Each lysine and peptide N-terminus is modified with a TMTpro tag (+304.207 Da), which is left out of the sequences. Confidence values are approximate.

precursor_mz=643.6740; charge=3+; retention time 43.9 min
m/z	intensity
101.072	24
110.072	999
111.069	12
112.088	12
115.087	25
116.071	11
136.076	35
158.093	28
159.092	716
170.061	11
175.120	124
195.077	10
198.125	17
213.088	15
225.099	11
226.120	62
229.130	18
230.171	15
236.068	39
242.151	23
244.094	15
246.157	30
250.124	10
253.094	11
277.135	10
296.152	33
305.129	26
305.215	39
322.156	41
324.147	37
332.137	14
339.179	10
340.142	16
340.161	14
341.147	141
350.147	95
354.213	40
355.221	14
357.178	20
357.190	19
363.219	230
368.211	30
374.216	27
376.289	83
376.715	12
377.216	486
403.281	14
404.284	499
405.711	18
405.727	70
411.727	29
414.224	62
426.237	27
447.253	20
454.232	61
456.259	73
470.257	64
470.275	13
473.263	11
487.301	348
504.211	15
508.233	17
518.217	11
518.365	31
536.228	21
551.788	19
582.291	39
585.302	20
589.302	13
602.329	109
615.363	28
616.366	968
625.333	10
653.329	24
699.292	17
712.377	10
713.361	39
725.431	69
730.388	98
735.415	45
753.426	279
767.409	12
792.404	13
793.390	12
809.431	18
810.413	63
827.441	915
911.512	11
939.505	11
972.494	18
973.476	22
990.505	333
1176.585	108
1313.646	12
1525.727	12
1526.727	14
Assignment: VPDHWYPQDLQAR
P(correct): 0.99
Mods: only the fixed ones | Chemical formula: C82[13C]7H130N22[15N]2O24 | Intensity explained: 89% | Backbone bonds with an ion: 11 of 12 | Source protein: Glutathione S-transferase theta-1 (Gstt1, Q64471) | Protein positions: 80-92 | Species: Mus musculus | Stretches of unproven order: P2-D3
Peak identities: 101.072 = imm. Q, 110.072 = imm. H, 112.088 = imm. R-NH3, 136.076 = imm. Y, 158.093 = y1-NH3, 159.092 = imm. W, 175.120 = y1, 198.125 = internal PQ-CO, 213.088 = internal PD, 225.099 = internal DH-CO, 226.120 = internal PQ, 229.130 = y2-NH3, 242.151 = internal LQ, 244.094 = internal QD, 246.157 = y2, 253.094 = internal DH, 296.152 = internal HW-CO, 305.215 = cleaved tag, 324.147 = internal HW, 341.147 = internal PQD, 350.147 = internal PDH, 357.178 = internal QDL, 357.190 = y3-NH3, 368.211 = b4-H2O(2+), 374.216 = y3, 376.289 = a1, 377.216 = b4(2+), 404.284 = b1, 405.711 = y7-NH3(2+), 414.224 = y7(2+), 454.232 = internal PQDL, 470.257 = b5(2+), 470.275 = y4-NH3, 487.301 = y4, 504.211 = internal YPQD, 536.228 = internal PDHW, 551.788 = b6(2+), 582.291 = internal PQDLQ, 585.302 = y5-NH3, 602.329 = y5, 616.366 = b3, 653.329 = internal PQDLQA, 699.292 = internal PDHWY, 712.377 = y6-H2O, 713.361 = y6-NH3, 725.431 = a4, 730.388 = y6, 735.415 = b4-H2O, 753.426 = b4, 809.431 = y7-H2O, 810.413 = y7-NH3, 827.441 = y7, 911.512 = a5, 939.505 = b5, 972.494 = y8-H2O, 973.476 = y8-NH3, 990.505 = y8, 1176.585 = y9, 1313.646 = y10, 1525.727 = y12, 1526.727 = y12 iso1

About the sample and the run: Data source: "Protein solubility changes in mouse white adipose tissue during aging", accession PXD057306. The sample is from Mus musculus. Tissue fractions run on short SDS gels, in-gel trypsin digestion, 18-plex TMT labeling, pooling, basic pH reverse phase fractionation; nano C18 90 min gradient, Q Exactive HF data-dependent HCD MS/MS. The sample: run type: fraction series; material: white adipose tissue; fraction: basic pH reverse phase fraction 34. The protease used was trypsin. Instrument = Q Exactive HF; fragmentation = HCD.